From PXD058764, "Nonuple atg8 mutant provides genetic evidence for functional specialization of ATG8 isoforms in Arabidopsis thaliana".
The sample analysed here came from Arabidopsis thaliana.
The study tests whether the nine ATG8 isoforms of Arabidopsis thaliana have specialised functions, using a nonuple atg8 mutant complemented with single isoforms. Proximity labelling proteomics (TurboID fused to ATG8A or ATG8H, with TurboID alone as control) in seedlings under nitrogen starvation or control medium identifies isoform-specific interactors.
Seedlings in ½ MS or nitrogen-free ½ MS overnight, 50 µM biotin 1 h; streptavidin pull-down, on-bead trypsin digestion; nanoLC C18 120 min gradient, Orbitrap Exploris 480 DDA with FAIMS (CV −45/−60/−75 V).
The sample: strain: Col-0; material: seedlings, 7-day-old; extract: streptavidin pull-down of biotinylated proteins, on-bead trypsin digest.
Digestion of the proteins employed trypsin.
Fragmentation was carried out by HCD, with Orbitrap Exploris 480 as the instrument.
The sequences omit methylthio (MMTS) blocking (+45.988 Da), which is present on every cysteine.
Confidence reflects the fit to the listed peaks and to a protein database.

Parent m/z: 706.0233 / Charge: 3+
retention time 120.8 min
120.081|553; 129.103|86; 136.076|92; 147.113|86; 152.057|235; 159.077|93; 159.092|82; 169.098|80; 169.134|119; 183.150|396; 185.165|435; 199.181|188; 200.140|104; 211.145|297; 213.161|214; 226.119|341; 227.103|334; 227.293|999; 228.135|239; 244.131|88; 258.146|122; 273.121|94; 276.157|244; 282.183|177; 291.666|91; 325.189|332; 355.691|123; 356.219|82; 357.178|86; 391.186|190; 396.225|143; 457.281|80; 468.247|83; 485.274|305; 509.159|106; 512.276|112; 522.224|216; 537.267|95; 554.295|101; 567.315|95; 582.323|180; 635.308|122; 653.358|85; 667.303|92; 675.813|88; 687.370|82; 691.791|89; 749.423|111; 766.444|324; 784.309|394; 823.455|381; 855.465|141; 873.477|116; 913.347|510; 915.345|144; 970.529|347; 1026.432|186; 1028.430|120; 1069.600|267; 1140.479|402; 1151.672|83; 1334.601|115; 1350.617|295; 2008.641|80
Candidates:
1. VLSANPLAPLNIECLMDEK: 99%
Modified residues: only the fixed ones
Calculated monoisotopic mass: 2115.0414 Da
Error: +3.1 ppm
Cleavages seen: 13 of 18
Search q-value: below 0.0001
Precursor neutral mass: 2115.048 Da
Fragment ions:
120.081|553 [unknown]; 129.103|86 [y1-H2O]; 136.076|92 [unknown]; 147.113|86 [y1]; 152.057|235 [unknown]; 159.077|93 [unknown]; 159.092|82 [unknown]; 169.098|80 [unknown]; 169.134|119 [unknown]; 183.150|396 [unknown]; 185.165|435 [a2]; 199.181|188 [unknown]; 200.140|104 [unknown]; 211.145|297 [unknown]; 213.161|214 [b2]; 226.119|341 [unknown]; 227.103|334 [unknown]; 227.293|999 [unknown]; 228.135|239 [unknown]; 244.131|88 [unknown]; 258.146|122 [y2-H2O]; 273.121|94 [internal SAN]; 276.157|244 [y2]; 282.183|177 [b3-H2O]; 291.666|91 [unknown]; 325.189|332 [internal NPL]; 355.691|123 [unknown]; 356.219|82 [unknown]; 357.178|86 [internal NIE]; 391.186|190 [y3]; 396.225|143 [internal ANPL]; 457.281|80 [a5]; 468.247|83 [b5-NH3]; 485.274|305 [b5]; 509.159|106 [internal CLMD]; 512.276|112 [unknown]; 522.224|216 [y4]; 537.267|95 [unknown]; 554.295|101 [unknown]; 567.315|95 [internal PLNIE]; 582.323|180 [b6]; 635.308|122 [y5]; 653.358|85 [unknown]; 667.303|92 [y11-NH3^2]; 675.813|88 [y11^2]; 687.370|82 [unknown]; 691.791|89 [unknown]; 749.423|111 [b8-NH3]; 766.444|324 [b8]; 784.309|394 [y6]; 823.455|381 [unknown]; 855.465|141 [unknown]; 873.477|116 [unknown]; 913.347|510 [y7]; 915.345|144 [unknown]; 970.529|347 [unknown]; 1026.432|186 [y8]; 1028.430|120 [unknown]; 1069.600|267 [unknown]; 1140.479|402 [y9]; 1151.672|83 [unknown]; 1334.601|115 [unknown]; 1350.617|295 [y11]; 2008.641|80 [unknown]